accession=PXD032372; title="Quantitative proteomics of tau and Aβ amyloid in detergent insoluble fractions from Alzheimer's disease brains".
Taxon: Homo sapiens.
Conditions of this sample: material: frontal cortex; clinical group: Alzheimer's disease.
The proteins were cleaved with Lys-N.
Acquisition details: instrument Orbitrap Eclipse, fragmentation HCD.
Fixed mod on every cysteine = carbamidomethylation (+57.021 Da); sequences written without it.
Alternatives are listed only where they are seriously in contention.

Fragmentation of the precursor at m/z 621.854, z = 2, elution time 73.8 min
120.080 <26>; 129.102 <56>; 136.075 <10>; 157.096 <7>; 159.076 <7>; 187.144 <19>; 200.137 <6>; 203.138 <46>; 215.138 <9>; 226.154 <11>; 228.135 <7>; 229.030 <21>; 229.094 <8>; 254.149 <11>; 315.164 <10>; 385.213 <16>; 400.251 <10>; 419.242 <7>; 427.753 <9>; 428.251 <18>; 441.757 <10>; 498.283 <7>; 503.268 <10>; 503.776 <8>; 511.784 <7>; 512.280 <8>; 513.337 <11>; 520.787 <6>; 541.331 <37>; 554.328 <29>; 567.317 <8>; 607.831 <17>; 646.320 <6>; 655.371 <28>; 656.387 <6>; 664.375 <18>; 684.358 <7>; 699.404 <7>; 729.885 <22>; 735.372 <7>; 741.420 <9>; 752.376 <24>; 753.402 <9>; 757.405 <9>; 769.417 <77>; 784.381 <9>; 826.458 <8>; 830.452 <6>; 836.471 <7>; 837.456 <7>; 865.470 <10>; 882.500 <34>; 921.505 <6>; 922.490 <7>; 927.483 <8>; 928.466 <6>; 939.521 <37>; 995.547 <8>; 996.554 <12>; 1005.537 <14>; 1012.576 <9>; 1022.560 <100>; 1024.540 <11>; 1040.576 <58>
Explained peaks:
m/z 203.138: y2 +IA
m/z 200.137: b2 +KA
m/z 315.164: b3 +D
m/z 428.251: b4 +L
m/z 541.331: b5 +I
m/z 655.371: b6 +N
m/z 769.417: b7 +N
m/z 385.213: b7^2+
m/z 882.500: b8 +L
m/z 441.757: b8^2+
m/z 939.521: b9 +G
m/z 1040.576: b10 +T
m/z 520.787: b10^2+
m/z 684.358: y7-18
m/z 865.470: b8-17
m/z 921.505: b9-18
m/z 922.490: b9-17
m/z 1022.560: b10-18
m/z 511.784: b10-18^2+
m/z 512.280: b10-17^2+
m/z 400.251: a4
m/z 513.337: a5
m/z 741.420: a7
m/z 1012.576: a10
m/z 159.076: GT internal
m/z 187.144: TI-28 internal
m/z 215.138: TI internal
m/z 228.135: IN internal
m/z 229.094: NN internal
Rank 1: KADLINNLGTIA
Conf.: almost certain, 99%
Modifications: none
Chemical formula: C54H95N15O18
Theoretical neutral mass: 1241.6980 Da
Share of listed intensity explained: 58%
Bonds covered: 9 of 11
Precursor neutral mass: 1241.693 Da